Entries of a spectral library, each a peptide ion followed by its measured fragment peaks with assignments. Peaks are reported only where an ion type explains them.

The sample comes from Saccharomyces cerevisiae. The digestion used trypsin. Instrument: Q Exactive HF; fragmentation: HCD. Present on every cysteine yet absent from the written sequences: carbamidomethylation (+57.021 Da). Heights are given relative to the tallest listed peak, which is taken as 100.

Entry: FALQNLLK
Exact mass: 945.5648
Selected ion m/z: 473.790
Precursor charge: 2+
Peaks
84.045   5 <imm Q-NH3>
84.081   18 <imm K-NH3>
86.097   76 <imm L/I>
87.056   7 <imm N>
101.071   4 <imm Q>
120.081   100 <imm F>
129.102   16 <y1-H2O>
130.087   12 <y1-NH3>
147.113   12 <y1>
191.118   25 <a2>
219.114   12 <b2>
260.197   5 <y2>
356.193   11 <LQN internal>
469.274   5 <LQNL internal>
487.321   6 <y4>
598.359   4 <y5-NH3>
615.380   6 <y5>
728.464   12 <y6>
799.500   7 <y7>
Estimated probability: 99%

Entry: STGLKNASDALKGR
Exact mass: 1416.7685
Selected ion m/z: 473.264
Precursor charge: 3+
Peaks
112.088   16 <imm R-NH3>
158.092   27 <y1-NH3>
159.077   14 <TG internal>
161.092   48 <a2>
171.077   24 <b2-H2O>
172.108   10 <y3-NH3(2+)>
175.120   73 <y1>
186.088   14 <NA internal>
189.087   25 <b2>
215.115   11 <y2-NH3>
228.097   43 <b3-H2O>
232.142   71 <y2>
237.164   17 <y4(2+)>
246.108   15 <b3>
272.683   24 <y5(2+)>
331.197   14 <a4>
343.209   15 <y3-NH3>
359.194   16 <b4>
360.237   100 <y3>
530.302   20 <y10(2+)>
544.358   75 <y5>
659.382   36 <y6>
746.418   42 <y7>
817.454   43 <y8>
874.440   15 <b9>
931.510   54 <y9>
Estimated probability: 99%

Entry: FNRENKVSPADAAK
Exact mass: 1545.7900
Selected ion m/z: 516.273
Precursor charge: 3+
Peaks
120.081   89 <imm F>
129.102   100 <y1-H2O>
130.086   22 <y1-NH3>
147.113   29 <y1>
218.150   16 <y2>
258.109   12 <ADA internal>
284.125   42 <PAD internal>
286.656   14 <y6(2+)>
289.186   26 <y3>
355.161   30 <PADA internal>
371.156   20 <SPAD internal>
404.212   18 <y4>
418.221   13 <b3>
426.198   17 <PADAA internal>
435.732   16 <b7-H2O(2+)>
444.740   12 <b7(2+)>
475.255   16 <y5>
572.301   34 <y6>
659.333   42 <y7>
661.308   22 <b5>
789.403   49 <b6>
Estimated probability: 99%

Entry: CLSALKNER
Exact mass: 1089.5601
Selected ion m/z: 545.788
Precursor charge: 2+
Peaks
84.081   11 <imm K-NH3>
86.097   37 <imm L/I>
133.043   25 <a1>
175.119   19 <y1>
246.127   100 <a2>
361.156   8 <b3>
418.201   12 <y3>
659.380   16 <y5>
730.428   18 <y6>
817.450   64 <y7>
Estimated probability: 99%